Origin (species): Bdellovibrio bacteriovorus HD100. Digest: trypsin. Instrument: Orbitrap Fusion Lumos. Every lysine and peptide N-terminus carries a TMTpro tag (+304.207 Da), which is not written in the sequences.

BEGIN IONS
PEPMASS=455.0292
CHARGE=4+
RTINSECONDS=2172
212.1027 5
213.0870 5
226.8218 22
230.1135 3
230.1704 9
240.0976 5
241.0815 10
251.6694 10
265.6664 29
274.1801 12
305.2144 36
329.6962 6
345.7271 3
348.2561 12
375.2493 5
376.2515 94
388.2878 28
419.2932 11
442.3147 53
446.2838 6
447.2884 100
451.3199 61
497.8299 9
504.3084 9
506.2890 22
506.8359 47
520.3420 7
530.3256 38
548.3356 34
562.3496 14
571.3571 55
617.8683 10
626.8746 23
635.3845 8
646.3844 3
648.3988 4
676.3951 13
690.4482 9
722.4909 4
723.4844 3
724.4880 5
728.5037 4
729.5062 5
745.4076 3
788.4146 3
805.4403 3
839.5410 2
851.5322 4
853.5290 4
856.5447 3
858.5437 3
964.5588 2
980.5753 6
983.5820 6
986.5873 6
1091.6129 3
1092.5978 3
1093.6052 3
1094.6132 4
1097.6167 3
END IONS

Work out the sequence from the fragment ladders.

The 4+ precursor at m/z 455.0292 corresponds to a neutral mass of 1816.088 Da.

b series, reading in from the N-terminus, initial value a proton (1.007):
b1 376.2515: +375.2442 = A with the terminal +304.21
b2 447.2884: +71.0369 = A
b3 548.3356: +101.0472 = T
b4 676.3951: +128.0595 = Q
b5 805.4403: +129.0452 = E
What remains between the final b ion and the whole peptide (MH+, less water)? 993.64 = a gap, left open

These steps get as far as AATQE[993.64 Da], leaving the gaps open.

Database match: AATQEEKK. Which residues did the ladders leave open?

993.64: EK[TMTpro]K[TMTpro], 993.647 by calculation
Peptide mass: 1816.088 Da (calculated).

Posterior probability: 99%
Ions assigned: {"b2": 447.29, "b1": 376.25, "y1": 451.32, "y4 2+": 571.36, "y2 2+": 442.31, "y3 2+": 506.84, "b3-H2O": 530.33, "cleaved tag": 305.21, "b3": 548.34, "y5-NH3 2+": 626.87, "y4-H2O 2+": 562.35, "b4": 676.40, "a1": 348.26, "a2": 419.29, "y3-H2O 2+": 497.83, "y5 2+": 635.38, "a3": 520.34, "internal TQ-H2O": 212.10, "a4": 648.40, "b5": 805.44, "internal TQ": 230.11, "b5-NH3": 788.41}